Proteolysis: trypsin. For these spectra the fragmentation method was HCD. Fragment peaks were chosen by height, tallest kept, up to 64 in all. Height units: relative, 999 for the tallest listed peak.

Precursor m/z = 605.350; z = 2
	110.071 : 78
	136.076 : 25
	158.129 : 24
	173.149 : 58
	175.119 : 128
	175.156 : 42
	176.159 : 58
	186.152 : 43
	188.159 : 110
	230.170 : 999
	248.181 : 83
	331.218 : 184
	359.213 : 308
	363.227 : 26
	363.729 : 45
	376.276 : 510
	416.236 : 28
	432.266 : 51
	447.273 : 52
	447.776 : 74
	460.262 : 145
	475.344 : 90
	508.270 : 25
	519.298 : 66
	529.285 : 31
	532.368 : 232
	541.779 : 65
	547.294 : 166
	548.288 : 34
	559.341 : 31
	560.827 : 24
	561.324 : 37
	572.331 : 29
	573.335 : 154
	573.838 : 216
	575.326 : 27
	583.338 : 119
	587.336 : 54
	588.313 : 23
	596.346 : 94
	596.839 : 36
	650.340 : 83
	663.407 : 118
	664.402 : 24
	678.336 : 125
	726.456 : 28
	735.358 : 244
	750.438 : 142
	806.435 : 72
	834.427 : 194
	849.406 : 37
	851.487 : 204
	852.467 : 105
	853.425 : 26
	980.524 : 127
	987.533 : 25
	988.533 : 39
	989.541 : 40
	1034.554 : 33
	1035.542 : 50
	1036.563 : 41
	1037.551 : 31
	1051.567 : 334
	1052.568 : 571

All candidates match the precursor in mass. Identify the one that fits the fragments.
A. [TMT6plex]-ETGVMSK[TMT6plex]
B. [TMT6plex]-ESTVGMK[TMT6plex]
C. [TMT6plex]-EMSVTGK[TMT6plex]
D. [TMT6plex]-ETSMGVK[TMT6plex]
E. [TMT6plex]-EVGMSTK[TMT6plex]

D; [TMT6plex]-ETSMGVK[TMT6plex].

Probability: 0.99
Assigned peaks: tag ion 230.170 | a1 331.218 | b1 359.213 | y1 376.276 | a2 432.266 | b2 460.262 | y2 475.344 | a3 519.298 | b3-H2O 529.285 | y3 532.368 | b3 547.294 | p-H2O++ 596.346 | p-NH3++ 596.839 | a4 650.340 | y4 663.407 | b4 678.336 | b5 735.358 | y5 750.438 | a6 806.435 | b6 834.427 | y6 851.487